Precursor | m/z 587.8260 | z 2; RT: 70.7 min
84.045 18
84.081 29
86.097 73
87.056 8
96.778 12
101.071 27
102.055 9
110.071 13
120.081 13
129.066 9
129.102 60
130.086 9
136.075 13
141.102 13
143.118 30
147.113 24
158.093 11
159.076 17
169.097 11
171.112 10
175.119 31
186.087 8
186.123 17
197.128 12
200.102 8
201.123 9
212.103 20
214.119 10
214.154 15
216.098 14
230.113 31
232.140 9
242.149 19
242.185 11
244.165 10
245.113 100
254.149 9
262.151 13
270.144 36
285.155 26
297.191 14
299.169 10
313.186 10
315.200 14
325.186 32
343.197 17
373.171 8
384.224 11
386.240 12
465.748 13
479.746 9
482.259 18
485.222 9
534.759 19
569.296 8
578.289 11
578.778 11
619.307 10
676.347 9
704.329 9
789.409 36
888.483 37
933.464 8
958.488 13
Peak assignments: 175.119: y1 +R, 619.307: y5, 789.409: y7 +AV, 888.483: y8 +V, 159.076: b1 +(cam)-T, 386.240: b3 +KV, 158.093: y1-NH3, 270.144: b2-NH3, 373.171: internal-AVDS, 84.045: imm. E-H2O, 84.081: imm. K-NH3, 86.097: imm. L/I, 102.055: imm. E
Matches: {"(cam)-TKVAVDSIER": "weak", "TK(cam)VAVDSIER": "very weak"}
These differ only in where the modification sits.

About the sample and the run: Sample conditions: organism: Synechococcus; treatment: cyanophage infection. Proteolysis was carried out with trypsin. Instrument: Q Exactive; fragmentation: HCD.